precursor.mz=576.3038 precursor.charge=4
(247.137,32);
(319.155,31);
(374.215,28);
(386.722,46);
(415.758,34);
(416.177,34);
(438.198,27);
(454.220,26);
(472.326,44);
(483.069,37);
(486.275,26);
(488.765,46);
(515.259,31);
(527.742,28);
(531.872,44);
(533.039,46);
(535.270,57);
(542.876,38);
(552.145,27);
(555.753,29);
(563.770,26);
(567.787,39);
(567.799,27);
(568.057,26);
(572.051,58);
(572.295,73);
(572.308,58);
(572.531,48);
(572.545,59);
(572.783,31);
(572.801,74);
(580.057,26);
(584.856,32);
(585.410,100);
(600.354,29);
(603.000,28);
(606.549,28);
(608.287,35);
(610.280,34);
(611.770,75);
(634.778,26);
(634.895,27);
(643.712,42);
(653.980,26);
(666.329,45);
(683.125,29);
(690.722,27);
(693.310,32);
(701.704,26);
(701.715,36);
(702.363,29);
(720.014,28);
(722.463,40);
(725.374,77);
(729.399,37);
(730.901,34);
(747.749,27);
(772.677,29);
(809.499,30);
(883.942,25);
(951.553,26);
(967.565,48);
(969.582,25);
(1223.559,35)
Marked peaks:
* 472.326 = y4
* 585.410 = y5 +L
* 722.463 = y6 +H
* 809.499 = y7 +S
* 967.565 = y9 +GT
* 701.704 = y19+++
* 725.374 = y20+++ +A
* 454.220 = b8++
* 611.770 = b11++ +SNN
* 572.051 = precursor-NH3++++
Matches:
1. KAGSRYEDSNNLGTSHLLRLA | 90%
Mods: none
Molecular formula: C97H160N32O33
Calculated monoisotopic mass: 2301.1826 Da
Intensity explained: 22%
Backbone bonds with an ion: 9 of 20
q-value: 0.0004
Species: Mus musculus

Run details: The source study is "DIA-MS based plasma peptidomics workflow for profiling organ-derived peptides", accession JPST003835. Source organism: Mus musculus. Sample conditions: material: liver; extract: endogenous peptide extract. Protease: none. Run on timsTOF HT.